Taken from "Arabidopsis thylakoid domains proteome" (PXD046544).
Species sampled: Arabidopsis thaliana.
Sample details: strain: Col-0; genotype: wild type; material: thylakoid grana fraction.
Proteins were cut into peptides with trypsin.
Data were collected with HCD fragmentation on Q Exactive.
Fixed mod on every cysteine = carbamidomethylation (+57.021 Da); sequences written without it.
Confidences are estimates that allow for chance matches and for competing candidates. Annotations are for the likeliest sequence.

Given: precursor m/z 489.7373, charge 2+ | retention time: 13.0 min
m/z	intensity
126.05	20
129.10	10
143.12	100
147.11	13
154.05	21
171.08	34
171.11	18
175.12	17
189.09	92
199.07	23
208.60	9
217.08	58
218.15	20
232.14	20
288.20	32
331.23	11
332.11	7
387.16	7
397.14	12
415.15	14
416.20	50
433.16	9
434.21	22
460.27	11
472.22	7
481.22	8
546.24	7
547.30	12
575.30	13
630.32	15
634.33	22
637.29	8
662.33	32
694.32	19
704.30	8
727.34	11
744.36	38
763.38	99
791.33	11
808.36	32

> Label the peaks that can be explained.
y1 175.12 | y2 288.20 | y5 637.29 | y6 694.32 | y7 808.36 | b2 171.11 | y6-CH4SO 630.32 | y7-CH4SO 744.36 | y7-NH3 791.33 | a2 143.12 | precursor-NH3^2 481.22

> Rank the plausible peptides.
GINGSM[+15.9949]DLR (confidence 99%)